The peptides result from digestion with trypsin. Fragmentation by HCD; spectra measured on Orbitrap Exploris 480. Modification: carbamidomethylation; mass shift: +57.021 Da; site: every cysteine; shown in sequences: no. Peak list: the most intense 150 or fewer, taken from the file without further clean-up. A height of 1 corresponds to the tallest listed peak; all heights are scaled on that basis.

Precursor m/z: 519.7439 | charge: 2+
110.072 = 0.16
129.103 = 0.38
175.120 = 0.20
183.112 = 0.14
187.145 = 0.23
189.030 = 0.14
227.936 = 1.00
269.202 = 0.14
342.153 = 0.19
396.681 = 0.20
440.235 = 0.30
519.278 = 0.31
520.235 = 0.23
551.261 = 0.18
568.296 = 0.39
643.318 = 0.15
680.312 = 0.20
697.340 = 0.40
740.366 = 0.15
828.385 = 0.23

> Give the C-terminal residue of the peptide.
Arginine (R)

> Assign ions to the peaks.
  175.120 y1
  440.235 y3
  568.296 y4
  697.340 y5
  828.385 y6
  342.153 b3
  551.261 y4-NH3
  680.312 y5-NH3
  183.112 a2
  110.072 imm H

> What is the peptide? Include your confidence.
  [Gln->pyro-Glu]-QVMEQQHR, 99%

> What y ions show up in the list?
y1, y3, y4, y5 and y6.

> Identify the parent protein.
Ena/VASP-like protein (Evl, P70429, Mus musculus), residues 140 to 147.

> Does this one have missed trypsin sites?
The peptide contains none.